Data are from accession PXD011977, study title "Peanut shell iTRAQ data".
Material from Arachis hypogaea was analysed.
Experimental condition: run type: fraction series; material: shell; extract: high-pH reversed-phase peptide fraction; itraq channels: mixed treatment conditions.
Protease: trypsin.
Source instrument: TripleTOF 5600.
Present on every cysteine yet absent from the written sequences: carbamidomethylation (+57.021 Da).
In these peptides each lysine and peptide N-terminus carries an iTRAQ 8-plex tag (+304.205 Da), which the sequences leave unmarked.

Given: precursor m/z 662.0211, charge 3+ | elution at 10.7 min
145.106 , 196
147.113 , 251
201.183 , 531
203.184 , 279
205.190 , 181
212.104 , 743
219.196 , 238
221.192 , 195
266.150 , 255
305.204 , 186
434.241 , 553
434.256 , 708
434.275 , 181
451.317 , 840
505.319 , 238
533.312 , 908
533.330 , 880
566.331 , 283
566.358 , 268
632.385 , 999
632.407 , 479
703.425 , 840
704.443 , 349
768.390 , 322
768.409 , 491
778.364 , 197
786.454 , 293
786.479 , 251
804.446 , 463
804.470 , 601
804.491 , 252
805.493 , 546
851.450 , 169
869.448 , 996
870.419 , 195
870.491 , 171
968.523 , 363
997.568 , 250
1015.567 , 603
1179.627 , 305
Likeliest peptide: EVVATPNVTSDDK as its M+1 isotope
P(correct): 0.90
PTMs: only the fixed ones; Elemental formula: C71[13C]14H143N21[15N]2O30; Intensity explained: 54%; Bond coverage: 9 of 12; Stretches of unproven order: P6-N7, S10-D12
Annotated peaks: 212.104 int. PN | 434.256 b1 | 451.317 y1 | 505.319 a2 | 533.330 b2 | 632.385 b3 | 703.425 b4 | 768.409 y4 | 786.479 b5-H2O | 804.470 b5 | 851.450 y5-H2O | 869.448 y5 | 968.523 y6 | 997.568 b7-H2O | 1015.567 b7 | 1179.627 y8